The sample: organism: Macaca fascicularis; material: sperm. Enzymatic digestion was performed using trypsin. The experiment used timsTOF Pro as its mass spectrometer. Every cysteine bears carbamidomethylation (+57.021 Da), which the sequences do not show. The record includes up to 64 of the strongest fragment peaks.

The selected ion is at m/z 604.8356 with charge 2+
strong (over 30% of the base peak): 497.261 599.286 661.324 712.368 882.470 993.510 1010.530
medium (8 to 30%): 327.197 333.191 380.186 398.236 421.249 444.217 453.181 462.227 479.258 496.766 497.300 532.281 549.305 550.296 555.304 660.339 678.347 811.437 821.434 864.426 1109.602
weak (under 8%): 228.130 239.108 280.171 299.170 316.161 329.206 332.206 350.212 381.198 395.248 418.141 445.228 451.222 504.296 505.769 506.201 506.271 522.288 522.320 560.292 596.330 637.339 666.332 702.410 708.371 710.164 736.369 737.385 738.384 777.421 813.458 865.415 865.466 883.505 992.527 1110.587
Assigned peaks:
228.130  VQ internal
299.170  VQA internal
316.161  y2-NH3
327.197  b3
333.191  y2
350.212  VIH internal
380.186  IHE internal
398.236  b4
421.249  AVIH internal
444.217  y3-H2O
453.181  HEW internal
462.227  y3
479.258  VIHE internal
496.766  y8-H2O^2
497.261  y8-NH3^2
497.300  b5
505.769  y8^2
506.271  y8^2+i
555.304  y9^2
596.330  precursor-NH3^2
599.286  y4
712.368  y5
811.437  y6
882.470  y7
992.527  y8-H2O
993.510  y8-NH3
1010.530  y8
1109.602  y9
Potential peptides:
1. VVQAVIHEWK: confident
Modified residues: none; Formula: C57H89N15O14; Theoretical neutral mass: 1207.6713 Da; Precursor error: -12.1 ppm; Matched intensity: 70%; Bonds covered: 8 of 9; Order not shown by the fragments: W9-K10